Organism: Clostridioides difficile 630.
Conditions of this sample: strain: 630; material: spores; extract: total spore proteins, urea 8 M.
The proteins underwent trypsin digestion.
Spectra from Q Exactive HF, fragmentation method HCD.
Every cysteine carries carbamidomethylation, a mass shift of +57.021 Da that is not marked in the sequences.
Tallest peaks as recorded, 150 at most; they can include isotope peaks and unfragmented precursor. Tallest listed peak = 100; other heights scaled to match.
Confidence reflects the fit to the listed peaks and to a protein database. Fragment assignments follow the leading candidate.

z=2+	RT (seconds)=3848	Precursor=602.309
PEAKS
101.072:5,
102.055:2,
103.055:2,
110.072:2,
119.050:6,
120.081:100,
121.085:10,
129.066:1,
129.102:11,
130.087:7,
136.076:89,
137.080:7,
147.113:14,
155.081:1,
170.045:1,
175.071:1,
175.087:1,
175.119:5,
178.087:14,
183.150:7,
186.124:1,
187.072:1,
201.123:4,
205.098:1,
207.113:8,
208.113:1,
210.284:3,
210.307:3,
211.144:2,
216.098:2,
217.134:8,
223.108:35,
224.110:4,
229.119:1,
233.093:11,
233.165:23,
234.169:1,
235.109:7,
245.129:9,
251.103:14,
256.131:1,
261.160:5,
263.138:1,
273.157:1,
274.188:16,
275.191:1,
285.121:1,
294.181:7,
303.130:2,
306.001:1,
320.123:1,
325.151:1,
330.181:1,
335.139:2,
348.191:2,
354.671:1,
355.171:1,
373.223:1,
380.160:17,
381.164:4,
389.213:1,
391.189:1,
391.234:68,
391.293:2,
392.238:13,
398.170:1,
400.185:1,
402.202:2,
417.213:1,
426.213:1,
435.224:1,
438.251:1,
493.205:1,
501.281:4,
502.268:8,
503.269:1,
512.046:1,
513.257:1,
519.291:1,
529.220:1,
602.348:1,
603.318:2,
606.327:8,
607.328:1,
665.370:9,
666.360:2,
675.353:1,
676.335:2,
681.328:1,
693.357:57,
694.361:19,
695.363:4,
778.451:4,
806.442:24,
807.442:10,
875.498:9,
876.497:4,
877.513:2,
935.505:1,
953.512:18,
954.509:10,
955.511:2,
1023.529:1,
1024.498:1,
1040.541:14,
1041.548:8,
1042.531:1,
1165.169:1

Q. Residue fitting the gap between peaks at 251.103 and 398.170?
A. Difference 147.067, in line with phenylalanine (F) (residue mass 147.068).

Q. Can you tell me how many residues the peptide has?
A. 10 amino acid residues.

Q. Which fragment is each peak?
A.
  120.081 immonium F
  136.076 immonium Y
  391.234 y3+
  693.357 y6+
  223.108 a2+
  806.442 y7+
  233.165 internal FI-CO
  694.361 y6+ 13C
  953.512 y8+
  380.160 b3-H2O+
  251.103 b2+
  147.113 y1+
  1040.541 y9+
  392.238 y3+ 13C
  129.102 y1-H2O+
  233.093 b2-H2O+
  807.442 y7+ 13C
  121.085 immonium F 13C
  954.509 y8+ 13C
  245.129 internal PF
  1041.548 y9+ 13C
  606.327 y5+
  502.268 y4-NH3+
  217.134 internal PF-CO
  207.113 internal SF-CO
  294.181 y2+
  130.087 y1-NH3+
  137.080 immonium Y 13C
  235.109 internal SF
  261.160 internal FI
  101.072 immonium Q
  381.164 b3-H2O+ 13C
  501.281 y4-H2O+
  224.110 a2+ 13C
  695.363 y6+ 13C2
  201.123 internal IS
  348.191 internal SFI
  676.335 y6-NH3+
  216.098 internal SQ
  955.511 y8+ 13C2
  303.130 internal SSQ
  373.223 y3-H2O+
  675.353 y6-H2O+
  285.121 internal SSQ-H2O
  607.328 y5+ 13C
  435.224 internal SFIS
  234.169 internal FI-CO 13C
  503.269 y4-NH3+ 13C
  398.170 b3+
  519.291 y4+
  935.505 y8-H2O+
  400.185 internal SSQP
  330.181 internal SFI-H2O
  175.071 internal SS

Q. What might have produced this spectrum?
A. YSFISSQPFK - very strong

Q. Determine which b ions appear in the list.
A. b2 and b3.